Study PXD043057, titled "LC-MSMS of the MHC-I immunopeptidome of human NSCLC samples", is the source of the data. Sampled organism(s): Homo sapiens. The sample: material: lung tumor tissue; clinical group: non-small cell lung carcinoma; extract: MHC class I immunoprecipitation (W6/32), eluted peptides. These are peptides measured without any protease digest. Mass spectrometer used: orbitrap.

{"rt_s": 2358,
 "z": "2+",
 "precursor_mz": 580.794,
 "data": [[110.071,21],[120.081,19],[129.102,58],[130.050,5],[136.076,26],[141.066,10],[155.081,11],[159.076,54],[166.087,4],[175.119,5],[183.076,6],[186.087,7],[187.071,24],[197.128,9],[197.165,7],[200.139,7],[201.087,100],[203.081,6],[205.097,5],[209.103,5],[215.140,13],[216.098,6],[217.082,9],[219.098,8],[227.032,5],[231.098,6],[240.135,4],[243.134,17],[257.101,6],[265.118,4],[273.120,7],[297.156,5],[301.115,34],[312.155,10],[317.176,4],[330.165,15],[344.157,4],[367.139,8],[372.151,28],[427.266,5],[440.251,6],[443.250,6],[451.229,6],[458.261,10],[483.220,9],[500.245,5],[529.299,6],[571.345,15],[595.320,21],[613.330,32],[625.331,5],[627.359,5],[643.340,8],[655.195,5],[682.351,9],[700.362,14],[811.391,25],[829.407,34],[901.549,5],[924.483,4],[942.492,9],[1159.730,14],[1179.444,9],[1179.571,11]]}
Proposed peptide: DANAKLSELEA (99%)
PTMs: none
Theoretical neutral mass: 1159.5721 Da
Intensity explained: 61%
Backbone bonds with an ion: 8 of 10
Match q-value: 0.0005
Observed mass: 1159.573 Da
Matched peaks: y2-H2O 201.087, a2 159.076, b8 829.407, b3 301.115, b6 613.330, b4 372.151, b8-H2O 811.391, b2 187.071, b6-H2O 595.320, int EL 243.134, int LSE 330.165, b7 700.362, int EL-CO 215.140, int KLSE 458.261, int LSE-H2O 312.155, b5-NH3 483.220, b9 942.492, b7-H2O 682.351, int SE 217.082, y2 219.098, a3 273.120, int AK 200.139, int AN 186.087, int LSEL 443.250, int NAKL 427.266, b5 500.245, b9-H2O 924.483, a4 344.157